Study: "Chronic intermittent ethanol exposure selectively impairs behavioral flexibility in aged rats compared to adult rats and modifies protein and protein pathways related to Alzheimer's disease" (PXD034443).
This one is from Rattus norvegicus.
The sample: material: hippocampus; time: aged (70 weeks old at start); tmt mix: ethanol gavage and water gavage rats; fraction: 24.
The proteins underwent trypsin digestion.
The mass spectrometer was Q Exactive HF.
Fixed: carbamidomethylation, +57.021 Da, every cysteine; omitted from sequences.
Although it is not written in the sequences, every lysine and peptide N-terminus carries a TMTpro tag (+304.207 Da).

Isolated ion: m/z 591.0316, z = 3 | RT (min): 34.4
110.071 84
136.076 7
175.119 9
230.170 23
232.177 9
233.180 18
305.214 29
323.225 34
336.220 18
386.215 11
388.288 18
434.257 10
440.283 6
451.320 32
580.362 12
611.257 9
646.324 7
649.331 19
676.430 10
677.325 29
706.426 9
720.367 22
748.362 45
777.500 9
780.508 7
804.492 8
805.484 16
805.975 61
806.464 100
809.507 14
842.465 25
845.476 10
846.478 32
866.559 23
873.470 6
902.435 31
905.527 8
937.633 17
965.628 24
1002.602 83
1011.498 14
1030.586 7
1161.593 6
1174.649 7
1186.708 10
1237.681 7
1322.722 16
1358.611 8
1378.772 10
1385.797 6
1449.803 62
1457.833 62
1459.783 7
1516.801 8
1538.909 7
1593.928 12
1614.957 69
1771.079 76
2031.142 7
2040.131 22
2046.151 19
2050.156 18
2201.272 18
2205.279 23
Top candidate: EKVPEEK, probability 95%
Mods: only the fixed ones
Formula: C61[13C]21H138N12[15N]6O23
Backbone bonds with an ion: 5 of 6
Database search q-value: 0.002
Precursor neutral mass: 1770.073 Da
Order taken from the database: P4-E5
Fragment matches: 305.214 = intact tag; 434.257 = b1; 451.320 = y1; 580.362 = y2; 806.464 = y4; 866.559 = b2; 905.527 = y5; 937.633 = a3; 965.628 = b3; 1771.079 = precursor